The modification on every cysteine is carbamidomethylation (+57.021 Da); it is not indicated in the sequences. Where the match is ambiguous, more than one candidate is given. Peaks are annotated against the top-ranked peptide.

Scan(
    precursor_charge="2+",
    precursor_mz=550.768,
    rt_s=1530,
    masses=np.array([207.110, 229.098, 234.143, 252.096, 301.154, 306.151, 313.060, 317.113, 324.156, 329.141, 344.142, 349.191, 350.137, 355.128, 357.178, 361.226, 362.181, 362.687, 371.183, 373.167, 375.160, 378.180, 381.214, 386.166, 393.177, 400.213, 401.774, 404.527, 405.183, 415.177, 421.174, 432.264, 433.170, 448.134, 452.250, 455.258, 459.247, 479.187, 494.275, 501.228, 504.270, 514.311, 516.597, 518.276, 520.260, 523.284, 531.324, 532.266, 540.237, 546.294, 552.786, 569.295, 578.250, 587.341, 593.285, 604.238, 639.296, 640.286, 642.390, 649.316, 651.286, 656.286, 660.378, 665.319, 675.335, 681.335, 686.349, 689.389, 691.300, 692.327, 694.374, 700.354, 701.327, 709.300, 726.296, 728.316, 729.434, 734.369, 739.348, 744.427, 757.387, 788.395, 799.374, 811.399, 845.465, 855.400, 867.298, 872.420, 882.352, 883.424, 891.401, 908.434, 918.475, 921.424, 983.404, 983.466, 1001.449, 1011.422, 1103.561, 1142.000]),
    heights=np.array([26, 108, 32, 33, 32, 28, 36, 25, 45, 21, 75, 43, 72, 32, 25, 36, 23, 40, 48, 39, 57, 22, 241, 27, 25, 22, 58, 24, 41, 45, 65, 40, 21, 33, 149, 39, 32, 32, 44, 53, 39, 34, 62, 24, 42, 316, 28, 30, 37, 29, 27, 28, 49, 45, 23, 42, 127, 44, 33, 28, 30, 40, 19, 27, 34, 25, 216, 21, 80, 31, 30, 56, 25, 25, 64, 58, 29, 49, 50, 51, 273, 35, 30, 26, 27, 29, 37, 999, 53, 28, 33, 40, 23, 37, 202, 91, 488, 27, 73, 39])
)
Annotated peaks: y2 +SK = 234.14, y3 +F = 381.21, y4 +A = 452.25, y5 +A = 523.28, y6 +Y = 686.35, y7 +A = 757.39, y8 +D = 872.42, y9 +E = 1001.45, y9^2 = 501.23, b3 +VED = 344.14, b4 +A = 415.18, b5 +Y = 578.25, y8-NH3 = 855.40, y9-H2O = 983.47
Plausible peptides:
- VEDAYAAFSK (0.99)
Formula: C50H73N11O17
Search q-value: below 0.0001
Source protein: UDP-3-O-acylglucosamine N-acyltransferase (lpxD, A0A1M5SPK6)
Location: 77-86
Species: Flavobacterium johnsoniae

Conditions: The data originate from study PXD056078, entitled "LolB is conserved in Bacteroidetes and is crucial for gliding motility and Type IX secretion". Organism: Flavobacterium johnsoniae. The digesting enzyme was trypsin. Measurements were performed with timsTOF Pro as the instrument.